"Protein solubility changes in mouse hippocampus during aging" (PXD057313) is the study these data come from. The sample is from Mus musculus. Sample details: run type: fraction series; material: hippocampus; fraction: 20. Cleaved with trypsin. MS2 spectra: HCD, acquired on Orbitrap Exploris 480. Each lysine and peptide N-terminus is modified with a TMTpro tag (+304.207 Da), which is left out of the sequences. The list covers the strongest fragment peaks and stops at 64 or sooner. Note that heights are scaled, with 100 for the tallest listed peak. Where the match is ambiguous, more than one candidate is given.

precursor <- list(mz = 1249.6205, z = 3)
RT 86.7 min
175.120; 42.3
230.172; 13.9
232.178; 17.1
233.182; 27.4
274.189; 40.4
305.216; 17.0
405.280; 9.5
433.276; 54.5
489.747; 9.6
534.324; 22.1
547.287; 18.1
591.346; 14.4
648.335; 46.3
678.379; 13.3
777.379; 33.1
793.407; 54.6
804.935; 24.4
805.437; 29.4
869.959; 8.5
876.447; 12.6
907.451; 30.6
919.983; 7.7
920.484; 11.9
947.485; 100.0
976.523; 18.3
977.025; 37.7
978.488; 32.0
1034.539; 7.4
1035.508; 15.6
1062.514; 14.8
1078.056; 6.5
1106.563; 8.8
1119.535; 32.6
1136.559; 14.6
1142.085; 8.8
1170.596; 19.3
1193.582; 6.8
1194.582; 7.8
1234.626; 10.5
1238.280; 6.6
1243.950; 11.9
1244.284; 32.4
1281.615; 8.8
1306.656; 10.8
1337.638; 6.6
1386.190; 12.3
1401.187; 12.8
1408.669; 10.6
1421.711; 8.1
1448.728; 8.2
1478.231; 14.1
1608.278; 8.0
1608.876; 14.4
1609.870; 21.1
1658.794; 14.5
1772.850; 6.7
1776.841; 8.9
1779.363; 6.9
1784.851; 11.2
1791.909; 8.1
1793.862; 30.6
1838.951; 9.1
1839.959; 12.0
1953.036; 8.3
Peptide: QTGSDNAGTGSGAGAGSDITEGKGDAVETGSEVR
Assignment confidence: near certain, 99%
Lower-ranked matches: none close
Modified residues: only the fixed ones; Chemical formula: C138[13C]14H250N42[15N]4O63; Mass error: +7.3 ppm; Explained intensity: 73%; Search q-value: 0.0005; From protein: A-kinase anchoring protein 17A (Akap17a, A0AAA9WW07); Species: Mus musculus; Residues whose order the peaks leave open: S11-G12, G14-D18, T20-E21, G22-K23, G30-E32
What each peak is: 175.120 (y1), 274.189 (y2), 547.287 (y5), 648.335 (y6), 777.379 (y7), 876.447 (y8), 947.485 (y9), 1062.514 (y10), 1119.535 (y11), 1608.876 (y13), 804.935 (y13^2), 1838.951 (y15), 919.983 (y15^2), 976.523 (y16^2), 433.276 (b1), 534.324 (b2), 591.346 (b3), 678.379 (b4), 793.407 (b5), 907.451 (b6), 978.488 (b7), 1035.508 (b8), 1136.559 (b9), 1193.582 (b10), 1337.638 (b12), 1408.669 (b13), 405.280 (a1), 1243.950 (parent-17^3), 305.216 (tag ion), 805.437 (y13^2 13C), 920.484 (y15^2 13C), 977.025 (y16^2 13C), 1194.582 (b10 13C), 1244.284 (parent-17^3 13C), 1609.870 (y13 13C), 1839.959 (y15 13C)